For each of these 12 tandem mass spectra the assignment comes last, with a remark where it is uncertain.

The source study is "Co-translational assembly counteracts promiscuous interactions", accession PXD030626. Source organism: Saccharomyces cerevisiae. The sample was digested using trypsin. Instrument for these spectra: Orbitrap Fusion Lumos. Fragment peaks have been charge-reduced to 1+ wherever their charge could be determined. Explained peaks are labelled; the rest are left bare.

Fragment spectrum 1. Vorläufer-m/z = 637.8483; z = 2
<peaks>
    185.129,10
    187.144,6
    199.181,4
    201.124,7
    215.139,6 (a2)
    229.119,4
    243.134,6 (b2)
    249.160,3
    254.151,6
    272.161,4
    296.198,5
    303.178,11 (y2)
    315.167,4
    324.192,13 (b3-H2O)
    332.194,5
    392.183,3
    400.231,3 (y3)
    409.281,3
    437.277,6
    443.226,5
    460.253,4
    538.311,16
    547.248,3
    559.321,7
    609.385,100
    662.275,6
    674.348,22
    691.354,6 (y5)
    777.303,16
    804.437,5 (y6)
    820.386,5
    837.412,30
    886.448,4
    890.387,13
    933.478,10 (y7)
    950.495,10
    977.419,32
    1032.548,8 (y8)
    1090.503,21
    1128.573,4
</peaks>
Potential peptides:
1) IEVEIYQPQR, probability 90%
Elemental formula: C57H91N15O18; Calculated mass: 1273.6667 Da; Error: +12.1 ppm; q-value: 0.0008; Source protein: RNA annealing protein YRA2 (YRA2, P36036); Precursor neutral mass: 1273.682 Da

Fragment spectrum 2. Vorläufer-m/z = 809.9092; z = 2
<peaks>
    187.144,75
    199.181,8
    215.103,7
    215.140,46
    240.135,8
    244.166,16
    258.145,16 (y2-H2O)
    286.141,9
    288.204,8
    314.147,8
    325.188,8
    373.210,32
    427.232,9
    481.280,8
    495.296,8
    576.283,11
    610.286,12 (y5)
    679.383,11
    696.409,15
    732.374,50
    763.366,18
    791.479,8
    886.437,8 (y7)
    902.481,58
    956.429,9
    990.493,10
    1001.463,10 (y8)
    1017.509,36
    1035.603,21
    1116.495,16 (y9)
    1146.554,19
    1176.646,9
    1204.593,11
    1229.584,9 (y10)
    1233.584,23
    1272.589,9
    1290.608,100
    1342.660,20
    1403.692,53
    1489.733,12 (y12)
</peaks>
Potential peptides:
1) KFLIDDYLGNYEK at M+1, probability 90%
Elemental formula: C76H112N16O23; Calculated mass: 1616.8086 Da; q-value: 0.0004; Source protein: Elongator complex protein 1 (IKI3, Q06706); Precursor neutral mass: 1617.804 Da (M+1 peak)

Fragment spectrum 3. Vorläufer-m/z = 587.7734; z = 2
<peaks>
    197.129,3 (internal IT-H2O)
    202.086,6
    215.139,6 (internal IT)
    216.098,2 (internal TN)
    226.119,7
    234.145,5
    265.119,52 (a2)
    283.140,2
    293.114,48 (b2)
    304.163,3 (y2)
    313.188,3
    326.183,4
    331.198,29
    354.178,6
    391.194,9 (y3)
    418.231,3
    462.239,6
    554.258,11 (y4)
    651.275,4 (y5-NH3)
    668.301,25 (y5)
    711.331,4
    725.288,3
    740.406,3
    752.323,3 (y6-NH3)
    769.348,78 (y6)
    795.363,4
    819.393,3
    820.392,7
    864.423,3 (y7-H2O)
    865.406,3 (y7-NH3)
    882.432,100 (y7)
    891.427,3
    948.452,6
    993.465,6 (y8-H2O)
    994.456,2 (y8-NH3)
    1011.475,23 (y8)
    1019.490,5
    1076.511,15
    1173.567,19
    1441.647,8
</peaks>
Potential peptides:
1) YEITNYSER, probability 99%
Elemental formula: C51H75N13O19; Calculated mass: 1173.5302 Da; Error: +1.7 ppm; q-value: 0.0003; Source protein: Acetyl-CoA carboxylase (ACC1, Q00955); Precursor neutral mass: 1173.532 Da

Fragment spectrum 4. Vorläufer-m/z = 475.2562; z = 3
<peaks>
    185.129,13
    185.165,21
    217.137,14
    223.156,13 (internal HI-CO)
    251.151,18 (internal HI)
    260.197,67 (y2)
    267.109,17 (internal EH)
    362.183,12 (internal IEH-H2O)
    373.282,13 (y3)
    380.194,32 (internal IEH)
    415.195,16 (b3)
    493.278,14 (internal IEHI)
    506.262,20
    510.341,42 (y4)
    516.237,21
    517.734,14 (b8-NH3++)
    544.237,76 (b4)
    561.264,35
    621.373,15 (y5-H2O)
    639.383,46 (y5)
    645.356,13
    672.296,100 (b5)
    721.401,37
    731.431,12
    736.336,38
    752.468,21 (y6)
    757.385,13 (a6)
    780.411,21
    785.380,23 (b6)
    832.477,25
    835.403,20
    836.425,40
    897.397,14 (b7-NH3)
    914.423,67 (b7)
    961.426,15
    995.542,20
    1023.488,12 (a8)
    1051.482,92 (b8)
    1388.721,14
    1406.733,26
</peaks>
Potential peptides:
1) (+27.99)-ERTEQIEHILK, probability 45%
2) ERT(+27.99)EQIEHILK, probability 20%
3) none of these, probability 35%
Precursor neutral mass: 1422.747 Da

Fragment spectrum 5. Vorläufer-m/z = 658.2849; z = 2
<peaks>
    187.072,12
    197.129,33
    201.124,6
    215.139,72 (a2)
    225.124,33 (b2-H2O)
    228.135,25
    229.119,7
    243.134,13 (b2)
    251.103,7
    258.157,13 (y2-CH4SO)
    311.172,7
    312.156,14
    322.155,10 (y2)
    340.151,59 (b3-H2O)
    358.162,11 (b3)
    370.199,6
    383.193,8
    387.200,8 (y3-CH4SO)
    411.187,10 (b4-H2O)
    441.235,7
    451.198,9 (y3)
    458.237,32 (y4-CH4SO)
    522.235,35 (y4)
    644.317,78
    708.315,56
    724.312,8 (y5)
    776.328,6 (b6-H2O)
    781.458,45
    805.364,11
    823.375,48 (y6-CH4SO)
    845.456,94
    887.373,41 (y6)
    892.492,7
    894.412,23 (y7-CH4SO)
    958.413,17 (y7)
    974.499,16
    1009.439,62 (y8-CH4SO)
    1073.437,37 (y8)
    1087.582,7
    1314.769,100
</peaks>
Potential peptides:
1) ELDAYW(+15.99)AEM(+15.99)R, probability 40%
2) none of these, probability 60%
Precursor neutral mass: 1314.555 Da

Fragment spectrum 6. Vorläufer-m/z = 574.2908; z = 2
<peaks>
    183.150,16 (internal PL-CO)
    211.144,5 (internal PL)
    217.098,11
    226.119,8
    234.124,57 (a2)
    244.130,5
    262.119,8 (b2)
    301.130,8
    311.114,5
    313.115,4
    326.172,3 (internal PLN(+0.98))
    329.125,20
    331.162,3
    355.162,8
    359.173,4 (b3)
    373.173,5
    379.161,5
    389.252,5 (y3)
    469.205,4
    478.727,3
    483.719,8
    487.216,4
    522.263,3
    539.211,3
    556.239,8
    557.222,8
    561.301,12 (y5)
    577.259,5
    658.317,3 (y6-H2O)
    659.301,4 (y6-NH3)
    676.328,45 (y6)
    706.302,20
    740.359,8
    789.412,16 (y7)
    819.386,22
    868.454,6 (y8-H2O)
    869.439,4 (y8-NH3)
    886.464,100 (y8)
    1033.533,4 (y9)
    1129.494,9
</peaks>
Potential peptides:
1) NFPLN(+0.98)GDNKK, probability 99%
Elemental formula: C50H78N14O17; Calculated mass: 1146.5669 Da; Error: +0.1 ppm; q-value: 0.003; Source protein: DNA-directed RNA polymerase I subunit RPA34 (RPA34, P47006); Precursor neutral mass: 1146.567 Da

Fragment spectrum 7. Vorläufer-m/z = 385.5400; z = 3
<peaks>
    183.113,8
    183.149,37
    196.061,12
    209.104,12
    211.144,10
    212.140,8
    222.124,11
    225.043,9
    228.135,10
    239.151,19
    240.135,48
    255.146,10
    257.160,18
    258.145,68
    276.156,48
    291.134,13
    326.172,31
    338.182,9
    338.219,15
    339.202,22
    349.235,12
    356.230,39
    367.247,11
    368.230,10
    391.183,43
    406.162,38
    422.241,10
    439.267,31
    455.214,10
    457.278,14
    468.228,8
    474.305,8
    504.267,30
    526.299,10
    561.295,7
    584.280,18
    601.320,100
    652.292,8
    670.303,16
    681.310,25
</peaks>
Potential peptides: unassigned
Precursor neutral mass: 1153.598 Da

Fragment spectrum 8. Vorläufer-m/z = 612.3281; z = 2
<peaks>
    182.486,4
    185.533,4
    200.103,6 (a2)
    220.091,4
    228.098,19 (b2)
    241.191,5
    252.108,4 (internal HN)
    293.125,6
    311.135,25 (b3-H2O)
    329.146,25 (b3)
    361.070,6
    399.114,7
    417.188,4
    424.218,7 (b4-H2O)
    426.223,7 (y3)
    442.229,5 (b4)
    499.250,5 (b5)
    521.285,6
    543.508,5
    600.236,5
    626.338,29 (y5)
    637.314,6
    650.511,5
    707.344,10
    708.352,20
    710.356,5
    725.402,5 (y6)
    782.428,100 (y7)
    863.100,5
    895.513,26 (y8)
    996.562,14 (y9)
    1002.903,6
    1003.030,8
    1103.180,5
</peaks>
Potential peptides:
1) (+27.99)-AQTLGVSIHNR, probability 85%
2) none of these, probability 15%
Elemental formula: C51H86N18O17; Calculated mass: 1222.6418 Da; Error: -0.2 ppm; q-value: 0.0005; Source protein: Nucleoporin NUP82 (NUP82, P40368); Precursor neutral mass: 1222.642 Da

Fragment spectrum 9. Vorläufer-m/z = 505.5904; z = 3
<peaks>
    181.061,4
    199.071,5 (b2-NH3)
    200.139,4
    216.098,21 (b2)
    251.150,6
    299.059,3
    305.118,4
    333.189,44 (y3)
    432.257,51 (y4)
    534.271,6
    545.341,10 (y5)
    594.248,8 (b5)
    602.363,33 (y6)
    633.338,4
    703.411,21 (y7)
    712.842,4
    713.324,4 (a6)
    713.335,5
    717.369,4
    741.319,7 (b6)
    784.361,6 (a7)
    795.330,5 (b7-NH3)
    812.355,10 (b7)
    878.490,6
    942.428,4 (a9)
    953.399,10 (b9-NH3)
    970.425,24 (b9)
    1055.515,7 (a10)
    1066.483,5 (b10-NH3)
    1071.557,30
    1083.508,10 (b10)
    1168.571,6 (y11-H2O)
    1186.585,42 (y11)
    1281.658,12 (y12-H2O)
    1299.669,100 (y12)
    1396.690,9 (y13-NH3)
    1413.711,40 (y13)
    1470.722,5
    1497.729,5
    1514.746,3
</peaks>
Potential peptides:
1) TNLDQFATGLVGTR and a sodium ion in place of a proton (+21.982 Da), position not fixed by the fragments, probability 90%
Source protein: Urea amidolyase (DUR1,2, P32528); Precursor neutral mass: 1513.749 Da

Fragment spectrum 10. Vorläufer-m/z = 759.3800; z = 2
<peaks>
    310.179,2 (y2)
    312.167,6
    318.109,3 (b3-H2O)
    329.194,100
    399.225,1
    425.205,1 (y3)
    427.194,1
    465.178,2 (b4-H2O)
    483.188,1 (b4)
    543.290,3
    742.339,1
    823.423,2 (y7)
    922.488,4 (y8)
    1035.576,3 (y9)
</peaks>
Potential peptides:
1) (+27.99)-YGSFIVDALVDYK, probability 35%
2) none of these, probability 65%
Precursor neutral mass: 1516.745 Da

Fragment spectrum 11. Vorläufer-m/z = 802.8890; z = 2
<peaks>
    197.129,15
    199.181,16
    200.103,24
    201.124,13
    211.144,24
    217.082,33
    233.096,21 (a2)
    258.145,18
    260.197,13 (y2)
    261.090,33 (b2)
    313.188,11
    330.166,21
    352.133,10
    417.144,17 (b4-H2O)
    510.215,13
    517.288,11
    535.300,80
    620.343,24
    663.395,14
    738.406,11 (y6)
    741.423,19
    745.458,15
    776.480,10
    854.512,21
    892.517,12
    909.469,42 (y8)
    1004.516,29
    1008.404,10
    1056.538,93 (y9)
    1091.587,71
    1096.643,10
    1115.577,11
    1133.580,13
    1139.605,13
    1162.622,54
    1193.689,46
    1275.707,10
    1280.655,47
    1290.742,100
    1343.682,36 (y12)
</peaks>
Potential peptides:
1) MESSIFGNYLSDLK at M+1, probability 90%
Elemental formula: C71H110N16O24S; Calculated mass: 1602.7600 Da; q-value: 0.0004; Source protein: Exocyst complex component SEC5 (SEC5, P89102); Precursor neutral mass: 1603.763 Da (M+1 peak)

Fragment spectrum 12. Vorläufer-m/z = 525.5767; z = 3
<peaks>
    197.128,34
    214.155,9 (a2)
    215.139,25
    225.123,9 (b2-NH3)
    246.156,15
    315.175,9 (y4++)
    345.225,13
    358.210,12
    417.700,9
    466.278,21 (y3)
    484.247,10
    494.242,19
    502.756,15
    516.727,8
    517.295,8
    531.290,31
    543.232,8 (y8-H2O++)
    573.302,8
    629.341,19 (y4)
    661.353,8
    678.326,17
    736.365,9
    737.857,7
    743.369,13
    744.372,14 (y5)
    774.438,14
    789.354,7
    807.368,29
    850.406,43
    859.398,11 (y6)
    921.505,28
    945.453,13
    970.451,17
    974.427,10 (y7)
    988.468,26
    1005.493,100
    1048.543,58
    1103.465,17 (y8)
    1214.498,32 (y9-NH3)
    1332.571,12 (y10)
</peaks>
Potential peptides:
1) QLTQEDDDYYRK at M+1, probability 99%
Elemental formula: C67H100N18O26; Calculated mass: 1572.7056 Da; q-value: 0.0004; Source protein: THO complex subunit HPR1 (HPR1, P17629); Precursor neutral mass: 1573.708 Da (M+1 peak)